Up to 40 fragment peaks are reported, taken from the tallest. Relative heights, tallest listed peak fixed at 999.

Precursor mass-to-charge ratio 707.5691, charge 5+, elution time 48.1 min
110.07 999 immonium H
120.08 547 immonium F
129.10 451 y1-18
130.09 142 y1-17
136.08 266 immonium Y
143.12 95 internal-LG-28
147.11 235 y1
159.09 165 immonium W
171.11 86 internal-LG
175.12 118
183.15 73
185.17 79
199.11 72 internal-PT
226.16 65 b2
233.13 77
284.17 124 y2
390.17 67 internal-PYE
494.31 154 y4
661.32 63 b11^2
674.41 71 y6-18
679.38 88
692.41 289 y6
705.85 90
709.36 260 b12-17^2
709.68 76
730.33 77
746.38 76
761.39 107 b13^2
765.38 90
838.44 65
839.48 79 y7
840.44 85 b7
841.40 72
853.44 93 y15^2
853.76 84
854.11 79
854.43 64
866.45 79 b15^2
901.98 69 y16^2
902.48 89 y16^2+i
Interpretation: KPYEPPQWASHLSPLPSHTFSLGHFPTPIHK - fairly confident, 90%
Molecular formula: C168H241N43O42
Precursor mass error: +1.3 ppm
Explained intensity: 80%
Bond coverage: 11 of 30
Residues the ladder does not order: K1-P2, Y3-Q7, W8-H11, L12-S13, P14-L15, S17-H24, P26-T27, P28-I29

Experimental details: The protease here was trypsin. MS2 fragmentation method: HCD.